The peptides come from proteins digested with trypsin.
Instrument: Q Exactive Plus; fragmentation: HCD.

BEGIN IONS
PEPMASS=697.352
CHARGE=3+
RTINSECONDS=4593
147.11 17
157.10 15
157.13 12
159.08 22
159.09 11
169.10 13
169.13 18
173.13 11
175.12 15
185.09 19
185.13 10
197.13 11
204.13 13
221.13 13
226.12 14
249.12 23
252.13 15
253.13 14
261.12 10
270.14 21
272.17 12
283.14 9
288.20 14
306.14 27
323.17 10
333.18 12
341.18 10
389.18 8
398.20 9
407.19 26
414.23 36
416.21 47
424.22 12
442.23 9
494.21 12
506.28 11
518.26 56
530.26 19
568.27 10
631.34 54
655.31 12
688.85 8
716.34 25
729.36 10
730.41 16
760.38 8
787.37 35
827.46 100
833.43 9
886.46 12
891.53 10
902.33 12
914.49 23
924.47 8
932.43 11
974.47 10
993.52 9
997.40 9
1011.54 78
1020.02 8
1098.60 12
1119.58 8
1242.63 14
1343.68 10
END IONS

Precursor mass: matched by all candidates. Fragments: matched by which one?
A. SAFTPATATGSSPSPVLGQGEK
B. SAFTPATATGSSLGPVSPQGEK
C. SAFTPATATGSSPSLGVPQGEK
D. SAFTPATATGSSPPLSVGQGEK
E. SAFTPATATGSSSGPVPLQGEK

Which one? A, SAFTPATATGSSPSPVLGQGEK. Matches (b and y ions) = 15 for A, 11 for B, 13 for C, 12 for D and 10 for E.

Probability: 99%
Peak annotations:
827.46 → y8
1011.54 → y10
518.26 → y5
631.34 → y6
414.23 → y8++
306.14 → b3
407.19 → b4
249.12 → int FT
914.49 → y9
159.08 → b2
270.14 → int TPA
185.09 → int SP
169.13 → int PV-CO
147.11 → y1
730.41 → y7
252.13 → int TPA-H2O
157.10 → int SP-CO
1242.63 → y13
221.13 → int FT-CO
169.10 → int PA
333.18 → y3
197.13 → int PV
506.28 → y10++
1343.68 → y14
341.18 → int PATA
729.36 → b8-H2O
442.23 → int PATAT
833.43 → y18-H2O++
389.18 → b4-H2O